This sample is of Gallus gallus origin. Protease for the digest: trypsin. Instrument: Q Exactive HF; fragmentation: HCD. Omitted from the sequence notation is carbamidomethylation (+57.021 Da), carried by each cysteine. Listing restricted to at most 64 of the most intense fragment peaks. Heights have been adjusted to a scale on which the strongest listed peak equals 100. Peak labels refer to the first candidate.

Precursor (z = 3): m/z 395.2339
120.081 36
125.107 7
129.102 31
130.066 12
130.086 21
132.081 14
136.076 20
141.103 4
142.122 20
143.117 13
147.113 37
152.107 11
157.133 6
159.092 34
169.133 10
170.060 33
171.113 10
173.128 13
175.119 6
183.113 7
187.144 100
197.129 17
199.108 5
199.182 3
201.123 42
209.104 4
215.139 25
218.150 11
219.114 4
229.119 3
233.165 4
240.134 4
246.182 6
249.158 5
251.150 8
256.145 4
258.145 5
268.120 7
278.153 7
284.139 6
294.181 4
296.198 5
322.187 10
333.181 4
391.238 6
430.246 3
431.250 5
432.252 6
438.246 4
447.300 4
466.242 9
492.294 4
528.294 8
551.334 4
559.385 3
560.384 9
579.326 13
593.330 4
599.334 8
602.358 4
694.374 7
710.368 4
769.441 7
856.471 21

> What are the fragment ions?
129.102 y1-H2O | 130.086 y1-NH3 | 147.113 y1 | 187.144 a2 | 197.129 b2-H2O | 215.139 b2 | 240.134 internal-LSG-H2O | 258.145 internal-LSG | 278.153 y2 | 322.187 internal-LAH | 391.238 y3 | 528.294 y4 | 599.334 y5 | 769.441 y7 | 856.471 y8

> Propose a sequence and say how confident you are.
{"LTLSGLAHLMK": "99%"}

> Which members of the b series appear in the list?
b2.